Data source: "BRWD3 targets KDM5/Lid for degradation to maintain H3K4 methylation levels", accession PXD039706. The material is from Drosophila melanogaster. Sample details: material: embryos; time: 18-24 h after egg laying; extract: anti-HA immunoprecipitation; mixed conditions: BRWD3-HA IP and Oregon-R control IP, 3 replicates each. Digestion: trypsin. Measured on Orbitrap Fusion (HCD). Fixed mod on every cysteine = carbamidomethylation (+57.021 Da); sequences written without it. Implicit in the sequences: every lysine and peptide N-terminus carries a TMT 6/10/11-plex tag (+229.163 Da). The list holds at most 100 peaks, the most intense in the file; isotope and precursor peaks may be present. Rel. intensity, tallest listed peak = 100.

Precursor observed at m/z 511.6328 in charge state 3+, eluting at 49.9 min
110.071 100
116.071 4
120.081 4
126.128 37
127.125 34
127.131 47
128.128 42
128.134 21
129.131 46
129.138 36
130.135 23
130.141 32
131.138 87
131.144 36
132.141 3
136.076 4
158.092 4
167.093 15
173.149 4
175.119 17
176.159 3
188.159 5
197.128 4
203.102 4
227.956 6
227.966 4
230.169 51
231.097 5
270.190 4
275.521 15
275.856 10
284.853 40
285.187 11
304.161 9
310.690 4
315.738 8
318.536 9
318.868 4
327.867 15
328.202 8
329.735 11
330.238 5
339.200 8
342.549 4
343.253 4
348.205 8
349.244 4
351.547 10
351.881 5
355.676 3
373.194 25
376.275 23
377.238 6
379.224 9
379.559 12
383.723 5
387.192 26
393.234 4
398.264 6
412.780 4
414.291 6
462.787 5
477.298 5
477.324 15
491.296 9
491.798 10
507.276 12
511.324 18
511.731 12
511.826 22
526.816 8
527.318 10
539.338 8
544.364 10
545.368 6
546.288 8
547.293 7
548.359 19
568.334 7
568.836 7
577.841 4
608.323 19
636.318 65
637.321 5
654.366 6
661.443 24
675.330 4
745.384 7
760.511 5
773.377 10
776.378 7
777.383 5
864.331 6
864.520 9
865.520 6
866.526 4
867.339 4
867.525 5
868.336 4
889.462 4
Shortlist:
#1 YNEHVLATK | 99%
Mods: only the fixed ones
Precursor error: +0.1 ppm
Explained intensity: 59%
Bonds covered: 8 of 8
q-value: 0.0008
Protein match: Anillin (scra, Q9V4P1)
Residues: 965-973
Species: Drosophila melanogaster
Annotation: immonium H (110.071), tag reporter (126.128), tag reporter (127.125), tag reporter (127.131), tag reporter (128.128), tag reporter (128.134), tag reporter (129.131), tag reporter (129.138), tag reporter (130.135), tag reporter (130.141), tag reporter (131.138), tag reporter (131.144), tag reporter isotope (132.141), immonium Y (136.076), tag ion (230.169), y_1 (376.275), b_4^2 (387.192), b_1 (393.234), y_2 (477.324), b_2 (507.276), y_3 (548.359), a_3 (608.323), b_3 (636.318), b_3 isotope (637.321), y_4 (661.443), a_4 (745.384), y_5 (760.511), b_4 (773.377)